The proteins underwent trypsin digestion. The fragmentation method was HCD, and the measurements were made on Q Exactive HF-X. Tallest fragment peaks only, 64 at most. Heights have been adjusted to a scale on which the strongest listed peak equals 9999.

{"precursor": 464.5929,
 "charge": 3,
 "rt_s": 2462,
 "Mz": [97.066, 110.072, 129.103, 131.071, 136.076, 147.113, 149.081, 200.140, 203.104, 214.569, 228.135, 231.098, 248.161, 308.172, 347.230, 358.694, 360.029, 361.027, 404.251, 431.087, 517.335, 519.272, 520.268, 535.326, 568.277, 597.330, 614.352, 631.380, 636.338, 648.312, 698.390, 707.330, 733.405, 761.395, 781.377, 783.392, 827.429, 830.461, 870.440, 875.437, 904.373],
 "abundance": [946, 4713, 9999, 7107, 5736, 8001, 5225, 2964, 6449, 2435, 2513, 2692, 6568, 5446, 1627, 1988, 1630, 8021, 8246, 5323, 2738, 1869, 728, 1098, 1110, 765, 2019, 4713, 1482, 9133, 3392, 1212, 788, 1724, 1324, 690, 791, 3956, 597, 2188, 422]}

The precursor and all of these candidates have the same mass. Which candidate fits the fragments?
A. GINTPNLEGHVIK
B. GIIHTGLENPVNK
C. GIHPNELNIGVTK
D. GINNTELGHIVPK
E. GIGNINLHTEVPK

Option C, GIHPNELNIGVTK.

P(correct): 99%
Fragment assignments:
- 147.113: y1+
- 248.161: y2+
- 347.230: y3+
- 404.251: y4+
- 517.335: y5+
- 631.380: y6+
- 308.172: b3+
- 519.272: b5+
- 648.312: b6+
- 761.395: b7+
- 875.437: b8+
- 129.103: y1-H2O+
- 614.352: y6-NH3+
- 733.405: a7+
- 200.140: int. LN-CO
- 228.135: int. LN
- 568.277: int. PNELN
- 110.072: immonium H